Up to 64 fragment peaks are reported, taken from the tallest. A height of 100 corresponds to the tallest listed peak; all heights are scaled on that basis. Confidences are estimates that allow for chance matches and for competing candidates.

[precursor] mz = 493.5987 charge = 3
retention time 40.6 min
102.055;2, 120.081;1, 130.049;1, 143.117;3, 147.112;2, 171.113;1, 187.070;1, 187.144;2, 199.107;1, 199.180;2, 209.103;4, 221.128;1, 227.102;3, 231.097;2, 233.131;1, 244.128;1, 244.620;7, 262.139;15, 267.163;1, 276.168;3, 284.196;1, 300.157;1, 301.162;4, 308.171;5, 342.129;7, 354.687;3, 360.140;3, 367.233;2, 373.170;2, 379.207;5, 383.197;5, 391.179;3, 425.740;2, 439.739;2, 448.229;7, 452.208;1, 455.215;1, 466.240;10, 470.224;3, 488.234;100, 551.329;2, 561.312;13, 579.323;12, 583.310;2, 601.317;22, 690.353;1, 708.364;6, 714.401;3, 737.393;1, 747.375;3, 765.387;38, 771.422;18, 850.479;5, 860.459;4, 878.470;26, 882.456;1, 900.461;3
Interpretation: AHVASLEGLIPEDK (confidence 98%)
Molecular formula: C65H107N17O22 | Error: -2.3 ppm | Explained intensity: 94% | Cleavages seen: 12 of 13 | Measured neutral mass: 1477.774 Da | Residues whose order the peaks leave open: A1-H2
Marked peaks: 147.112 [y1 +K]; 262.139 [y2 +D]; 391.179 [y3 +E]; 488.234 [y4 +P]; 244.620 [y4++]; 601.317 [y5 +I]; 301.162 [y5++]; 714.401 [y6 +L]; 771.422 [y7 +G]; 900.461 [y8 +E]; 209.103 [b2 +AH]; 308.171 [b3 +V]; 379.207 [b4 +A]; 466.240 [b5 +S]; 579.323 [b6 +L]; 708.364 [b7 +E]; 354.687 [b7++]; 765.387 [b8 +G]; 383.197 [b8++]; 878.470 [b9 +L]; 439.739 [b9++]; 244.128 [y2-H2O]; 373.170 [y3-H2O]; 470.224 [y4-H2O]; 583.310 [y5-H2O]; 882.456 [y8-H2O]; 448.229 [b5-H2O]; 561.312 [b6-H2O]; 690.353 [b7-H2O]; 747.375 [b8-H2O]; 860.459 [b9-H2O]; 551.329 [a6]; 737.393 [a8]; 850.479 [a9]; 143.117 [internal-VA-CO]; 171.113 [internal-VA]; 187.070 [internal-EG]; 199.107 [internal-PE-CO]; 227.102 [internal-PE]; 284.196 [internal-GLI]; 342.129 [internal-PED]; 455.215 [internal-IPED]; 102.055 [immonium E]

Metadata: Fragmentation type: HCD. Sample: chemically synthesised peptides.